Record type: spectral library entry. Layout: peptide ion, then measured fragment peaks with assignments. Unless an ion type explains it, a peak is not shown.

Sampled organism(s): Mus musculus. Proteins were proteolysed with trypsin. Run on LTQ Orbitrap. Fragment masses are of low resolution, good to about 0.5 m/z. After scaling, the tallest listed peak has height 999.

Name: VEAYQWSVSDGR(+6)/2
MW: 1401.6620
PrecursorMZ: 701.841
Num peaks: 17
238.2 267 y(2)
300.0 127 b(3)
353.2 140 y(3)
440.3 706 y(4)
539.2 166 y(5)
588.1 428 y(10)++
591.4 259 b(5)
626.4 999 y(6)
627.5 194 y(6) isotope
652.4 178 y(11)++
693.0 719 parent-H2O++
777.3 288 b(6)
812.2 610 y(7)
864.4 139 b(7)
940.2 558 y(8)
1103.6 219 y(9)
1174.5 245 y(10)
Probability correct: 99%